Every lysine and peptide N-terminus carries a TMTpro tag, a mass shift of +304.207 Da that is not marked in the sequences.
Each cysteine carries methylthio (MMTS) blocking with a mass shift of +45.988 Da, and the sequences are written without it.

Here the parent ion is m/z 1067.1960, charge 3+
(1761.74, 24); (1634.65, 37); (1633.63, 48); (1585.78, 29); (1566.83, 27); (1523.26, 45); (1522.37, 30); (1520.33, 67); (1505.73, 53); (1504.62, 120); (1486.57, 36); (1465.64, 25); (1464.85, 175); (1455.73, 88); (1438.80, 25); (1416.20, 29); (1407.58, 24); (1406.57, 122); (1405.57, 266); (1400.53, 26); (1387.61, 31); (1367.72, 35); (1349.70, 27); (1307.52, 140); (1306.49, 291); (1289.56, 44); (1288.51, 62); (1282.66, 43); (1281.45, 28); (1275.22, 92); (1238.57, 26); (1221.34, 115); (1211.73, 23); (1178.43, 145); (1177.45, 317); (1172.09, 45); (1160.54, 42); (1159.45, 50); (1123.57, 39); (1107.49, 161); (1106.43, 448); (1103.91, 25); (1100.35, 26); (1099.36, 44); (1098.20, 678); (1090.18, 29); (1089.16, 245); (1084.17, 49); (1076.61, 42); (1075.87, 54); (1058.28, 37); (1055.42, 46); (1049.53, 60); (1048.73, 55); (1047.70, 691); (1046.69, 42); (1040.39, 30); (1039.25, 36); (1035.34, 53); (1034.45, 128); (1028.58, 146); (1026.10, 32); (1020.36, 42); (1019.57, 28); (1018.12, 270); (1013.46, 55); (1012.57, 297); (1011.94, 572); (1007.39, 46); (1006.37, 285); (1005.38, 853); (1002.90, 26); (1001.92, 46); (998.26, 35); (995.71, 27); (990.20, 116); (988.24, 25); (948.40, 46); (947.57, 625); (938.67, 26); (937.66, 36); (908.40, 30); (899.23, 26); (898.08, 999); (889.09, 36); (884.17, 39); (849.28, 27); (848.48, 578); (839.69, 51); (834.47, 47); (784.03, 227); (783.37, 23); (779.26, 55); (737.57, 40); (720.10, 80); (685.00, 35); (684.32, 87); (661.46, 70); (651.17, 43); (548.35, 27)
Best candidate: KAEEATEAQEVVEATPEGACTEPR (almost certain, 99%)
Modifications: only the fixed ones; Theoretical neutral mass: 3198.5670 Da; Precursor error: -0.3 ppm; Source protein: Surfeit locus protein 6 (SURF6, O75683); Protein positions: 170-193; Species: Homo sapiens; Measured neutral mass: 3198.566 Da; Order not fixed by the main ion series: A2-E3, E4-E7, P16-E17, G18-A19, C20-E22, P23-R24
Ion assignments:
* 651.17 = y5
* 779.26 = y7
* 1005.38 = y9
* 1106.43 = y10
* 1177.45 = y11
* 1306.49 = y12
* 1405.57 = y13
* 1504.62 = y14
* 1633.63 = y15
* 1761.74 = y16
* 737.57 = b1
* 937.66 = b3
* 1367.72 = b7
* 684.32 = b7(2+)
* 1438.80 = b8
* 720.10 = b8(2+)
* 1566.83 = b9
* 784.03 = b9(2+)
* 848.48 = b10(2+)
* 898.08 = b11(2+)
* 947.57 = b12(2+)
* 1011.94 = b13(2+)
* 1047.70 = b14(2+)
* 1098.20 = b15(2+)
* 1275.22 = b19(2+)
* 1464.85 = b22(2+)
* 1159.45 = y11-H2O
* 1288.51 = y12-H2O
* 1387.61 = y13-H2O
* 1089.16 = b15-H2O(2+)
* 1455.73 = b22-H2O(2+)
* 938.67 = b3 iso1
* 1006.37 = y9 iso1
* 1107.49 = y10 iso1
* 1160.54 = y11-H2O iso1
* 1178.43 = y11 iso1
* 1289.56 = y12-H2O iso1
* 1307.52 = y12 iso1
* 1406.57 = y13 iso1
* 1505.73 = y14 iso1
* 1634.65 = y15 iso1

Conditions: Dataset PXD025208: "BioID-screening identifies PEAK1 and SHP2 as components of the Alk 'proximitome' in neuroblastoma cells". The sample under study is from Homo sapiens. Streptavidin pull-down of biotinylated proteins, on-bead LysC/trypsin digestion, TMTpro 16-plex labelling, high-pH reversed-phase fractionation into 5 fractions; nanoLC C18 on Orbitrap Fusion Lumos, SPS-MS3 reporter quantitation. Experimental condition: strain: neuroblastoma cell line expressing inducible ALK-BirA*; material: cells; extract: streptavidin pull-down of biotinylated proteins. enzyme=trypsin. The peptide ions were fragmented by CID; the mass spectrometer was Orbitrap Fusion Lumos. Fragment tolerance: 0.5 m/z.